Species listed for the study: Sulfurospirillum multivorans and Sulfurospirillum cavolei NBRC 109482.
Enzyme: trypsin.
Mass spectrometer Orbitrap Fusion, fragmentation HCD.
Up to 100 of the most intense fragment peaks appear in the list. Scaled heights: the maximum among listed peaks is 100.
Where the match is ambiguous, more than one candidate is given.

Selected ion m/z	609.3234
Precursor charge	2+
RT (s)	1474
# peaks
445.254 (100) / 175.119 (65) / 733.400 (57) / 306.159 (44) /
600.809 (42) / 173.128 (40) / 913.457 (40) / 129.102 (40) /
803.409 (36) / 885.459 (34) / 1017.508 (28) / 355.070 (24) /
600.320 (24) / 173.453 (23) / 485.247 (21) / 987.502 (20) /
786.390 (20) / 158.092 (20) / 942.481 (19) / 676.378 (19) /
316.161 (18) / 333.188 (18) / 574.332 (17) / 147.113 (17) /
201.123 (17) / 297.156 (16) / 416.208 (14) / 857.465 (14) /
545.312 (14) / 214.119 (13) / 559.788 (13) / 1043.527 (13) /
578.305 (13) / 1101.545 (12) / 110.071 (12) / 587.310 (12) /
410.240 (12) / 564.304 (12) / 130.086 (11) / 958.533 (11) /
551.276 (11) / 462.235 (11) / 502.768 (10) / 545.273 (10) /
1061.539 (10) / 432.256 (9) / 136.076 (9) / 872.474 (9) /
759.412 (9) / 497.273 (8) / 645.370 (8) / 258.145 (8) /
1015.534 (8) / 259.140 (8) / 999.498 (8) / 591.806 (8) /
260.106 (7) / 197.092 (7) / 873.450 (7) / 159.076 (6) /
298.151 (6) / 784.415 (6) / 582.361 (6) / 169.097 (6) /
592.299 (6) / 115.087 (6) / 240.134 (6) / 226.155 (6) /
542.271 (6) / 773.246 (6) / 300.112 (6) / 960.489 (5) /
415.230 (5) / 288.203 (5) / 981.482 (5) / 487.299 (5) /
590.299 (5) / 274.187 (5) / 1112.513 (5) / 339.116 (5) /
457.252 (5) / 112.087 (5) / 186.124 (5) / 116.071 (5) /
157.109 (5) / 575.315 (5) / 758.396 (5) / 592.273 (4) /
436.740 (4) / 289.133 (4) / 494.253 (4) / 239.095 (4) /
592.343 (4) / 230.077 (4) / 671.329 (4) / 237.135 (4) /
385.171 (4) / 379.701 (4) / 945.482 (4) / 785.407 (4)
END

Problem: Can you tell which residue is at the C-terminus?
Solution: Residue: arginine (R).

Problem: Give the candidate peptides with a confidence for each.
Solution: VNDRGPFVGTR
Confidence in the match: 99%

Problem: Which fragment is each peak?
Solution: imm R-NH3 112.087, y1-H2O 157.109, y1-NH3 158.092, internal-GT 159.076, y1 175.119, a2 186.124, b2-NH3 197.092, b2 214.119, internal-ND 230.077, internal-VGT-H2O 240.134, internal-VGT 258.145, y2-NH3 259.140, y3-NH3 316.161, y3 333.188, y4-NH3 415.230, y4 432.256, y8-NH3 2+ 436.740, y8 2+ 445.254, a4 457.252, b4 485.247, y9-NH3 2+ 494.253, y9 2+ 502.768, b5 542.271, y10-NH3 2+ 551.276, y10 2+ 559.788, precursor-H2O 2+ 600.320, precursor-NH3 2+ 600.809, y6 676.378, y7 733.400, a7 758.396, b7 786.390, a8 857.465, y8-NH3 872.474, b8 885.459, b9 942.481, y9-NH3 987.502, a10 1015.534, b10 1043.527, y10-NH3 1101.545